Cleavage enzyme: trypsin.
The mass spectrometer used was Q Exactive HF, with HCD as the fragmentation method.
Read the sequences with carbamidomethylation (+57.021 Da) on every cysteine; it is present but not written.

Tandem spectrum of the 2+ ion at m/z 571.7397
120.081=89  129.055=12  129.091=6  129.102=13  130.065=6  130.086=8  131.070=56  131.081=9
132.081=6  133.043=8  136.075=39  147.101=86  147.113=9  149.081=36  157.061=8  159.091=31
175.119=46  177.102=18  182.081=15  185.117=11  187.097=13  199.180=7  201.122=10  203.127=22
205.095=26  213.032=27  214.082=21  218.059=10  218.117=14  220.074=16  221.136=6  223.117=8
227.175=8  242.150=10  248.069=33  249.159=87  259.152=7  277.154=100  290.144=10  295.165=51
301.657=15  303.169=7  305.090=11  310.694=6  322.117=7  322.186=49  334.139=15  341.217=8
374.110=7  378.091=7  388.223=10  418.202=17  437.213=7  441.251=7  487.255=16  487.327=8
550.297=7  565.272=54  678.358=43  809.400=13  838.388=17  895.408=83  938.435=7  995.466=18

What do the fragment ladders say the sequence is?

The neutral mass is 1141.465 Da for the 2+ precursor at m/z 571.7397.

y ions in order from the C-terminus, measured from water plus a proton (19.018):
y1 175.119: +156.101 = R
y2 290.144: +115.025 = D
y3 418.202: +128.058 = Q
y4 565.272: +147.070 = F
y5 678.358: +113.086 = L/I
y6 838.388: +160.030 = C(+57.02)
y7 895.408: +57.020 = G
From the last y ion to the intact peptide (MH+): 247.06 = a gap that may be C(+57.02) + S (this step gives no order)

Starting from a proton (1.007), the b series reads from the N-terminus:
b2 248.069: +247.062 = a gap that may be C(+57.02) + S (this step gives no order)
b3 305.090: +57.021 = G

That gives {247.062}GCLFQDR; these steps do not settle the rest. Read L as L or I.

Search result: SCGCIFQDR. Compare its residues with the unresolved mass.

The gap of 247.062 is SC[Carbamidomethyl], calculated 247.063.
The whole peptide comes to 1141.464 Da, against 1141.465 measured.

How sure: very high
Peaks accounted for: y1 (175.119), y2 (290.144), y3 (418.202), y4 (565.272), y5 (678.358), y6 (838.388), y7 (895.408), b2 (248.069), b3 (305.090), a2 (220.074), internal CGC (378.091), imm. F (120.081), imm. C(cam) (133.043)